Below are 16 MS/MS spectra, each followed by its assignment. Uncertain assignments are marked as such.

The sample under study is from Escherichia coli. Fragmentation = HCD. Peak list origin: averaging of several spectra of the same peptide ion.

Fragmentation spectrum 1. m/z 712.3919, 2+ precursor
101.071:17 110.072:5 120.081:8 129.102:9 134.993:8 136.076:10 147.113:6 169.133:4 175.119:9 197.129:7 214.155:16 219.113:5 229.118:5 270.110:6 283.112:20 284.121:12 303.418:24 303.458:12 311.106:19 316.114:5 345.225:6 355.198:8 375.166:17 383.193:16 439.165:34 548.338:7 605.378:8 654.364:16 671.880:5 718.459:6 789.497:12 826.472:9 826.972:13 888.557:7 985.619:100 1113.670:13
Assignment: M(ox)YQPVALFIGLR
Estimated confidence: 99%
Competing matches: none
Residues the ladder does not order: M1-Y2, F8-I9, G10-L11
Fragment assignments:
* 101.07 = imm(Q)
* 120.08 = imm(F)
* 136.08 = imm(Y)
* 169.13 = internal-PV-CO
* 175.12 = y1
* 197.13 = internal-PV
* 283.11 = a2
* 311.11 = b2
* 345.23 = y3
* 375.17 = b3-CH4SO
* 439.17 = b3
* 605.38 = y5
* 718.46 = y6
* 789.50 = y7
* 888.56 = y8
* 985.62 = y9
* 1113.67 = y10

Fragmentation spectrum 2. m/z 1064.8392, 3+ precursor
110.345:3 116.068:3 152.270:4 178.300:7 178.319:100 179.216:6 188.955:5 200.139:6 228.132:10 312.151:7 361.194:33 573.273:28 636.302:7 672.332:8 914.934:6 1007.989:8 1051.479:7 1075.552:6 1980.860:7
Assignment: NLGQGYVNFGEPM(ox)PLMTYLNQHVPDWR
Estimated confidence: 30%
Competing matches: NLGQGYVNFGEPMPLM(ox)TYLNQHVPDWR - 30%; none of these - 40%
The site of the modification is ambiguous.
Fragment assignments, assuming the first:
* 200.14 = a2
* 228.13 = b2
* 312.15 = internal-VPD
* 361.19 = y2
* 573.27 = y4
* 672.33 = y5
* 1051.48 = y8

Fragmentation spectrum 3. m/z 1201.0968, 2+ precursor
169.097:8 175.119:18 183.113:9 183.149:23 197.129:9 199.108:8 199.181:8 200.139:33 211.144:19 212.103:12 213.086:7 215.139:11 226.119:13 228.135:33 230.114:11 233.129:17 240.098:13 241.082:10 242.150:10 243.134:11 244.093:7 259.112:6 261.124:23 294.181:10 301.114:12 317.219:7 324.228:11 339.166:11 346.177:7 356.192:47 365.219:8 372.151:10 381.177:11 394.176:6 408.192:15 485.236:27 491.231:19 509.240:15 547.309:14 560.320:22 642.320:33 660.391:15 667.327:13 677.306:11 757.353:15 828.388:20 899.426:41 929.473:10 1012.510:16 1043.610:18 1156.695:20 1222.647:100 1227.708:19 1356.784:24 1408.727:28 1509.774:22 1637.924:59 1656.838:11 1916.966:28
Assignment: NLQEPYFTWPLIAADGGYAFK
Estimated confidence: 99%
Competing matches: none
Residues the ladder does not order: N1-L2, P5-Y6, P10-L11, G16-Y18, F20-K21
Fragment assignments:
* 183.15 = internal-PL-CO
* 200.14 = a2
* 211.14 = internal-PL
* 228.14 = b2
* 233.13 = internal-PY-CO
* 242.15 = internal-LQ
* 244.09 = internal-ADG
* 261.12 = internal-PY
* 294.18 = y2
* 301.11 = internal-ADGG
* 324.23 = internal-PLI
* 339.17 = b3-NH3
* 356.19 = b3
* 365.22 = y3
* 408.19 = internal-PYF
* 485.24 = b4
* 509.24 = internal-PYFT
* 642.32 = y6
* 757.35 = y7
* 828.39 = y8
* 899.43 = y9
* 1012.51 = y10
* 1222.65 = y12
* 1408.73 = y13
* 1509.77 = y14
* 1656.84 = y15
* 1916.97 = y17

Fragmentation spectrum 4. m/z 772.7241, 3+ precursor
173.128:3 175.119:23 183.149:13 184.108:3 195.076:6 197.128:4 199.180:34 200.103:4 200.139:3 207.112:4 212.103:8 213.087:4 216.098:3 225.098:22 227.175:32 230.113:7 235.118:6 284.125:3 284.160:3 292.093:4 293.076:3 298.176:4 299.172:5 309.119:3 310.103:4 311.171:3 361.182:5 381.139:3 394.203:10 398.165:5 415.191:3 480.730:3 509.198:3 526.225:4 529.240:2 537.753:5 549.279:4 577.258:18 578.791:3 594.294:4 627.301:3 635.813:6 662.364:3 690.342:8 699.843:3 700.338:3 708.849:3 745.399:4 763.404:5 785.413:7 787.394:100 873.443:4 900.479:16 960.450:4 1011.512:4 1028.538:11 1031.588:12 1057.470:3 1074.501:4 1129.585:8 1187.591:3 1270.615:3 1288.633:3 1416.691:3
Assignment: NPDAQPHSINLTQLPISEADR
Estimated confidence: 99%
Competing matches: none
Residues the ladder does not order: N1-P2, D3-A4, P6-I9, S17-E18, A19-D20
Fragment assignments:
* 175.12 = y1
* 184.11 = a2
* 195.08 = b2-NH3
* 200.10 = internal-AQ
* 212.10 = b2
* 213.09 = internal-PD
* 225.10 = internal-HS
* 230.11 = internal-TQ
* 235.12 = internal-PH
* 284.13 = internal-PDA
* 298.18 = internal-PIS
* 309.12 = b3-H2O
* 310.10 = b3-NH3
* 361.18 = y3
* 381.14 = b4-NH3
* 394.20 = y7 2+
* 398.17 = b4
* 480.73 = b9 2+
* 509.20 = b5-NH3
* 526.23 = b5
* 529.24 = b10-NH3 2+
* 537.75 = b10 2+
* 549.28 = internal-PHSIN
* 577.26 = y5
* 594.29 = b11 2+
* 635.81 = b12-H2O 2+
* 662.36 = internal-PHSINL
* 690.34 = y6
* 699.84 = b13-H2O 2+
* 700.34 = b13-NH3 2+
* 708.85 = b13 2+
* 787.39 = y7
* 900.48 = y8
* 960.45 = b9
* 1011.51 = y9-NH3
* 1028.54 = y9
* 1057.47 = b10-NH3
* 1074.50 = b10
* 1129.59 = y10
* 1187.59 = b11
* 1270.62 = b12-H2O
* 1288.63 = b12
* 1416.69 = b13

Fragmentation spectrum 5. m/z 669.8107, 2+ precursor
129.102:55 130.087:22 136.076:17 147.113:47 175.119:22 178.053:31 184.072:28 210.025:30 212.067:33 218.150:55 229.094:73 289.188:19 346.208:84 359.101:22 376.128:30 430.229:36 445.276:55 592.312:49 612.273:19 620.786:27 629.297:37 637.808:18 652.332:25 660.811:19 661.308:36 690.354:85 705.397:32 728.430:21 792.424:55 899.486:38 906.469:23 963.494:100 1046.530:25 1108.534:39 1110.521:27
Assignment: NNM(ox)GNSLM(ox)VGAAK
Estimated confidence: 99%
Competing matches: none
Residues the ladder does not order: none
Fragment assignments:
* 129.10 = y1-H2O
* 130.09 = y1-NH3
* 147.11 = y1
* 212.07 = b2-NH3
* 218.15 = y2
* 229.09 = b2
* 289.19 = y3
* 346.21 = y4
* 359.10 = b3-NH3
* 376.13 = b3
* 445.28 = y5
* 592.31 = y6
* 637.81 = prec-CH4SO 2+
* 660.81 = prec-H2O 2+
* 705.40 = y7
* 728.43 = y8-CH4SO
* 792.42 = y8
* 899.49 = y10-CH4SO
* 906.47 = y9
* 963.49 = y10
* 1046.53 = y11-CH4SO
* 1110.52 = y11

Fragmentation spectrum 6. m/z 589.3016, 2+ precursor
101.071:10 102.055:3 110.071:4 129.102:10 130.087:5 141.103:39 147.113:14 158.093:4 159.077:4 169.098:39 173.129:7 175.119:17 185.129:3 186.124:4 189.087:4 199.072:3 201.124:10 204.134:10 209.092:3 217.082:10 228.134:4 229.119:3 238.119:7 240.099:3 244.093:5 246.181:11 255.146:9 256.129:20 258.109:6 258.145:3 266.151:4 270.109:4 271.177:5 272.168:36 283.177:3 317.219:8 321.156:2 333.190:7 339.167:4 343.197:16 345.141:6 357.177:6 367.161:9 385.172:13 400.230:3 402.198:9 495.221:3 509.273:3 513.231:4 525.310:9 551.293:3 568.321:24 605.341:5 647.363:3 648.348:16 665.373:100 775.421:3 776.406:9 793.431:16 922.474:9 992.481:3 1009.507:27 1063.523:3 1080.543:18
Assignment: PASEQPPAQPR
Estimated confidence: 99%
Competing matches: none
Residues the ladder does not order: P7-A8, Q9-P10
Fragment assignments:
* 101.07 = imm(Q)
* 102.06 = imm(E)
* 141.10 = a2
* 158.09 = y1-NH3
* 159.08 = internal-AS
* 169.10 = b2
* 175.12 = y1
* 189.09 = internal-SE-CO
* 199.07 = internal-SE-H2O
* 217.08 = internal-SE
* 228.13 = a3
* 238.12 = b3-H2O
* 240.10 = internal-EQ-H2O
* 255.15 = y2-NH3
* 256.13 = b3
* 258.11 = internal-EQ
* 266.15 = internal-PPA
* 333.19 = y6 2+
* 345.14 = internal-SEQ
* 357.18 = a4
* 367.16 = b4-H2O
* 385.17 = b4
* 400.23 = y3
* 495.22 = b5-H2O
* 513.23 = b5
* 551.29 = y5-NH3
* 568.32 = y5
* 648.35 = y6-NH3
* 665.37 = y6
* 776.41 = y7-NH3
* 793.43 = y7
* 922.47 = y8
* 992.48 = y9-NH3
* 1009.51 = y9
* 1063.52 = y10-NH3
* 1080.54 = y10

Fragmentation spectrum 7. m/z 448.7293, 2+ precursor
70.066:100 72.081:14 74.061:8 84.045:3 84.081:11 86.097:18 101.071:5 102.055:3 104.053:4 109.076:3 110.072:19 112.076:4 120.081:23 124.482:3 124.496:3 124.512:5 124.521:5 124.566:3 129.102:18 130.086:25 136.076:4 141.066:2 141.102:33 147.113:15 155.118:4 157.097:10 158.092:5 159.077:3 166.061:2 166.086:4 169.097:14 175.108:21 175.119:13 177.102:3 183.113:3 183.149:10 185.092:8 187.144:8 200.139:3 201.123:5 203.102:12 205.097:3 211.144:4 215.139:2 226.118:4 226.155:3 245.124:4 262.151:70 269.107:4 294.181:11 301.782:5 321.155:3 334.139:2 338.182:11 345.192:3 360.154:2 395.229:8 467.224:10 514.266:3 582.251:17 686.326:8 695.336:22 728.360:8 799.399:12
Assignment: PAGFETFK
Estimated confidence: 99%
Competing matches: none
Residues the ladder does not order: F4-E5
Fragment assignments:
* 70.07 = imm(P)
* 74.06 = imm(T)
* 84.05 = imm(E-H2O)
* 84.08 = imm(K-NH3)
* 102.06 = imm(E)
* 120.08 = imm(F)
* 129.10 = y1-H2O
* 130.09 = y1-NH3
* 141.10 = a2
* 147.11 = y1
* 169.10 = b2
* 226.12 = b3
* 294.18 = y2
* 334.14 = internal-GFE
* 395.23 = y3
* 728.36 = y6
* 799.40 = y7

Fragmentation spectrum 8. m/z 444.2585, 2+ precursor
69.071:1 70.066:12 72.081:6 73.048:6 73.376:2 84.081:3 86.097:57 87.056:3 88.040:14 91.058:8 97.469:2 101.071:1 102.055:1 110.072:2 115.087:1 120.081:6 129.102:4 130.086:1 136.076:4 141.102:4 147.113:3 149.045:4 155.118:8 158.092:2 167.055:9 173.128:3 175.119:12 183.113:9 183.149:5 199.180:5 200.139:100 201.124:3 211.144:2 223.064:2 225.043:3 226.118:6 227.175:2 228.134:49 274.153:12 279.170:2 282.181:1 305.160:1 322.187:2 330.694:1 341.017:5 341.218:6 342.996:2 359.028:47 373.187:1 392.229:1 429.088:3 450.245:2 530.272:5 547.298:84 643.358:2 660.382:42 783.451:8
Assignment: NIIPQFR
Estimated confidence: 98%
Competing matches: none
Residues the ladder does not order: N1-I2
Fragment assignments:
* 70.07 = imm(P)
* 86.10 = imm(L/I)
* 87.06 = a1
* 101.07 = imm(Q)
* 120.08 = imm(F)
* 158.09 = y1-NH3
* 175.12 = y1
* 183.15 = internal-IP-CO
* 199.18 = internal-II-CO
* 200.14 = a2
* 211.14 = internal-IP
* 226.12 = internal-PQ
* 227.18 = internal-II
* 228.13 = b2
* 274.15 = y4 2+
* 305.16 = y2-NH3
* 322.19 = y2
* 330.69 = y5 2+
* 341.22 = b3
* 373.19 = internal-PQF
* 450.25 = y3
* 530.27 = y4-NH3
* 547.30 = y4
* 643.36 = y5-NH3
* 660.38 = y5

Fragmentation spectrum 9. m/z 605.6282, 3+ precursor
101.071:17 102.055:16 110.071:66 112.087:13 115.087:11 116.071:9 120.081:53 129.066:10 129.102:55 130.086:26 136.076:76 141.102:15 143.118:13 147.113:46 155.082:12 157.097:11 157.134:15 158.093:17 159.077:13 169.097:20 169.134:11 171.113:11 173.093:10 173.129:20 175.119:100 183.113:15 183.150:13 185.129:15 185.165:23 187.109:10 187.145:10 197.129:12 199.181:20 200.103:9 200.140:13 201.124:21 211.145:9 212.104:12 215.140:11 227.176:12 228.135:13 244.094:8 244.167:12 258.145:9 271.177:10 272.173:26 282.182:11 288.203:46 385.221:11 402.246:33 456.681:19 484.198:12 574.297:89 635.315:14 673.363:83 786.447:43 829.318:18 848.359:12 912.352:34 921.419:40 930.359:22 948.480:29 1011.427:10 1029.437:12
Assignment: M(ox)QAHSEETVIVGDNLR
Estimated confidence: 99%
Competing matches: none
Residues the ladder does not order: M1-H4, S5-E7, G12-D13
Fragment assignments:
* 101.07 = imm(Q)
* 102.06 = imm(E)
* 110.07 = imm(H)
* 112.09 = imm(R-NH3)
* 129.10 = internal-VG-CO
* 157.10 = internal-VG
* 158.09 = y1-NH3
* 173.13 = internal-TV-CO
* 175.12 = y1
* 183.11 = internal-TV-H2O
* 200.10 = internal-QA
* 200.14 = internal-NL-CO
* 201.12 = internal-TV
* 212.10 = b2-CH4SO
* 228.14 = internal-NL
* 271.18 = y2-NH3
* 288.20 = y2
* 385.22 = y3-NH3
* 402.25 = y3
* 456.68 = b8-H2O 2+
* 484.20 = b4
* 574.30 = y5
* 673.36 = y6
* 786.45 = y7
* 829.32 = b7
* 912.35 = b8-H2O
* 930.36 = b8
* 1011.43 = b9-H2O
* 1029.44 = b9

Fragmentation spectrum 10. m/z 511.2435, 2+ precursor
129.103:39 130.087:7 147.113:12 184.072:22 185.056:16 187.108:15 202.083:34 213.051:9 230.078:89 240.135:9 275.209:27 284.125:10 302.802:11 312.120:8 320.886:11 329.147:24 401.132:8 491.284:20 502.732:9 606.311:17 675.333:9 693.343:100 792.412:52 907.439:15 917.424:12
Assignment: NDVSDSEKK
Estimated confidence: 99%
Competing matches: none
Residues the ladder does not order: S6-E7
Fragment assignments:
* 129.10 = y1-H2O
* 130.09 = y1-NH3
* 147.11 = y1
* 187.11 = internal-VS
* 202.08 = a2
* 213.05 = b2-NH3
* 230.08 = b2
* 275.21 = y2
* 312.12 = b3-NH3
* 329.15 = b3
* 491.28 = y4
* 502.73 = prec-NH3 2+
* 606.31 = y5
* 675.33 = y6-H2O
* 693.34 = y6
* 792.41 = y7
* 907.44 = y8

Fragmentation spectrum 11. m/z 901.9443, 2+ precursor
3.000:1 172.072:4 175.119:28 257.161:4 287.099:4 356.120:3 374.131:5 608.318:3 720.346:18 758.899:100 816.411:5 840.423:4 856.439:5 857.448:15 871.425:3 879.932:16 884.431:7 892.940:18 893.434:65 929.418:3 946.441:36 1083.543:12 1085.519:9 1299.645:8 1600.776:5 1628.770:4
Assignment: NGDSLTLRPEGTAGC(cam)VR
Estimated confidence: 90%
Competing matches: none
Residues the ladder does not order: N1-G2, L5-T6, L7-R8, P9-E10, G11-V16
Fragment assignments:
* 172.07 = b2
* 175.12 = y1
* 257.16 = y2-NH3
* 287.10 = b3
* 356.12 = b4-H2O
* 374.13 = b4
* 608.32 = y11 2+
* 720.35 = y7
* 758.90 = y14 2+
* 816.41 = y15 2+
* 840.42 = b8-NH3
* 857.45 = b8
* 892.94 = prec-H2O 2+
* 893.43 = prec-NH3 2+
* 929.42 = y9-NH3
* 946.44 = y9
* 1083.54 = b10
* 1085.52 = y10-NH3
* 1299.65 = y12-NH3
* 1600.78 = a16
* 1628.77 = b16

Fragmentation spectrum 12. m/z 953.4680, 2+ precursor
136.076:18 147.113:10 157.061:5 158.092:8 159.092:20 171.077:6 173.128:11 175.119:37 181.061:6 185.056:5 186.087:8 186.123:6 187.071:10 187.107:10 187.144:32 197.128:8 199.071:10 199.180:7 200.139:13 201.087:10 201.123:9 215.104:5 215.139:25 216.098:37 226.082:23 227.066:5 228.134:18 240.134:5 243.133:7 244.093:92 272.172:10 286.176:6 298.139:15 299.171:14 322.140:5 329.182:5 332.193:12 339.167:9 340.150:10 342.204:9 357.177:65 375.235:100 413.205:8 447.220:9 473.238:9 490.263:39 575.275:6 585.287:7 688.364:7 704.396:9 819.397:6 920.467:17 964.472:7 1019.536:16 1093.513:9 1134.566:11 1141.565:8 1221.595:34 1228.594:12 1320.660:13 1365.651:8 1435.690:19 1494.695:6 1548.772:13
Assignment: N(deam)ELLDVSDVSETIN(deam)SIR
Estimated confidence: 99%
Competing matches: none
Residues the ladder does not order: N1-L3, S10-E11, T12-I13, S15-I16
Fragment assignments:
* 158.09 = y1-NH3
* 175.12 = y1
* 227.07 = b2-H2O
* 340.15 = b3-H2O
* 342.20 = internal-LLD
* 375.24 = y3
* 473.24 = y4-NH3
* 490.26 = y4
* 704.40 = y6
* 920.47 = y8
* 1019.54 = y9
* 1134.57 = y10
* 1221.60 = y11
* 1320.66 = y12
* 1435.69 = y13
* 1548.77 = y14

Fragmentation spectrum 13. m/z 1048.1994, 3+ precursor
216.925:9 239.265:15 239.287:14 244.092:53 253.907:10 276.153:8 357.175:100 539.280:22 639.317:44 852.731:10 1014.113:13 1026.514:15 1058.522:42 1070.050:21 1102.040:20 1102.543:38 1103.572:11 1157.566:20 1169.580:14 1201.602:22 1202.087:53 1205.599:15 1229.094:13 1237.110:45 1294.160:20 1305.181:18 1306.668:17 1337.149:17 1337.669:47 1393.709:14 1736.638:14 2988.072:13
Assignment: NELLSLAAQSPNQVTGVRPNGLEDTPM(ox)FK
Estimated confidence: 90%
Competing matches: none
Residues the ladder does not order: N1-E2, S5-L6, A8-Q9, P11-D24, T25-K29
Fragment assignments:
* 244.09 = b2
* 357.18 = b3
* 539.28 = b5-H2O
* 639.32 = y5
* 1026.51 = y19-CH4SO 2+
* 1058.52 = y19 2+
* 1070.05 = y20-CH4SO 2+
* 1102.04 = y20 2+
* 1102.54 = y20 2+ 13C
* 1157.57 = y21-NH3 2+
* 1169.58 = y22-CH4SO 2+
* 1201.60 = y22 2+
* 1202.09 = y22 2+ 13C
* 1237.11 = y23 2+
* 1294.16 = b25-H2O 2+
* 1305.18 = y25-CH4SO 2+
* 1337.15 = y25 2+
* 1337.67 = y25 2+ 13C
* 1393.71 = y26 2+

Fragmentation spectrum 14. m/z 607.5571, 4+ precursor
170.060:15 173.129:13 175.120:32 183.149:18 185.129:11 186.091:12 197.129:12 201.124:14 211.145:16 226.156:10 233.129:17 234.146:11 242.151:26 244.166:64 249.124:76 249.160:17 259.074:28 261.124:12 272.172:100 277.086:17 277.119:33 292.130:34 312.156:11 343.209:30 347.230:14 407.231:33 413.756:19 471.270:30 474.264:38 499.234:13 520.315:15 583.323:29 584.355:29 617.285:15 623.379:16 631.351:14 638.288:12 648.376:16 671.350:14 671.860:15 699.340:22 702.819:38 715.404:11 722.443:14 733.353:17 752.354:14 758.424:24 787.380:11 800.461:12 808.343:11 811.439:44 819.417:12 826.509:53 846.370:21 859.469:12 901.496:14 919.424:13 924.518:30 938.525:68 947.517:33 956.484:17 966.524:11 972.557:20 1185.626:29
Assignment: M(ox)THLPHWWQNGVIYQIYPK
Estimated confidence: 99%
Competing matches: none
Residues the ladder does not order: M1-L4, P5-H6, W8-Q9, N10-G11, P18-K19
Fragment assignments:
* 226.16 = y2-H2O
* 244.17 = y2
* 407.23 = y3
* 499.23 = b4
* 520.32 = y4
* 617.29 = b9 2+
* 631.35 = y5-NH3
* 638.29 = internal-HWWQ
* 648.38 = y5
* 702.82 = b11 2+
* 733.35 = b6
* 752.35 = b12 2+
* 811.44 = y6
* 919.42 = b7
* 924.52 = y7
* 956.48 = y15-NH3 2+

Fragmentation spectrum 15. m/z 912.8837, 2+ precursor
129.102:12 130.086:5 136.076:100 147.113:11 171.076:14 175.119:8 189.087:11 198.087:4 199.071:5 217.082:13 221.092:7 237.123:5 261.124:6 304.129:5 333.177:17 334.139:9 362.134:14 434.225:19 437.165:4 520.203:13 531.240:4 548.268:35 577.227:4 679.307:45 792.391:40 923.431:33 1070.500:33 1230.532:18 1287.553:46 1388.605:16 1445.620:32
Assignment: N(deam)TYGTGC(cam)FMLMNTGEK
Estimated confidence: 99%
Competing matches: none
Residues the ladder does not order: N1-T2, G14-E15
Fragment assignments:
* 129.10 = y1-H2O
* 130.09 = y1-NH3
* 136.08 = imm(Y)
* 147.11 = y1
* 189.09 = a2
* 199.07 = b2-H2O
* 217.08 = b2
* 221.09 = internal-YG
* 333.18 = y3
* 362.13 = b3-H2O
* 434.23 = y4
* 437.17 = b4
* 520.20 = b5-H2O
* 531.24 = y5-NH3
* 548.27 = y5
* 577.23 = b6-H2O
* 679.31 = y6
* 792.39 = y7
* 923.43 = y8
* 1070.50 = y9
* 1230.53 = y10
* 1287.55 = y11
* 1388.61 = y12
* 1445.62 = y13

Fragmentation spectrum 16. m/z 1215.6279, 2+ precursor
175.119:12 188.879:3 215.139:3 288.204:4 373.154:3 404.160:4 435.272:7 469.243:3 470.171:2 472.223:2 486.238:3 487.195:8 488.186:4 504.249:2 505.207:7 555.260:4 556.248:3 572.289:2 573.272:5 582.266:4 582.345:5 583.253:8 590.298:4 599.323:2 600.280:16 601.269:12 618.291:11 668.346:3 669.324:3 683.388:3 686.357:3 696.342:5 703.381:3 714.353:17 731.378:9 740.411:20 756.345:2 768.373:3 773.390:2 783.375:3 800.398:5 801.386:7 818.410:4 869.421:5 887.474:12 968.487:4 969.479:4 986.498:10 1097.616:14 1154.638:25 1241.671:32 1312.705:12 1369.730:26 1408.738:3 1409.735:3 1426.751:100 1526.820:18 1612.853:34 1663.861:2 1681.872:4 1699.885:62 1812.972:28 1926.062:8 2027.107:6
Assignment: NTGMTLLSSVGGASGPLFGTFFIR
Estimated confidence: 99%
Competing matches: none
Residues the ladder does not order: N1-M4, S9-V10, P16-L17
Fragment assignments:
* 175.12 = y1
* 215.14 = internal-TL
* 288.20 = y2
* 404.16 = b4
* 435.27 = y3
* 487.20 = b5-H2O
* 488.19 = b5-NH3
* 505.21 = b5
* 582.35 = y4
* 590.30 = a6
* 600.28 = b6-H2O
* 601.27 = b6-NH3
* 618.29 = b6
* 683.39 = y5
* 703.38 = a7
* 714.35 = b7-NH3
* 731.38 = b7
* 740.41 = y6
* 800.40 = b8-H2O
* 801.39 = b8-NH3
* 818.41 = b8
* 887.47 = y7
* 986.50 = b10-H2O
* 1097.62 = y9
* 1154.64 = y10
* 1241.67 = y11
* 1312.71 = y12
* 1369.73 = y13
* 1408.74 = y14-H2O
* 1409.74 = y14-NH3
* 1426.75 = y14
* 1612.85 = y16
* 1681.87 = y17-H2O
* 1699.89 = y17
* 1812.97 = y18
* 1926.06 = y19
* 2027.11 = y20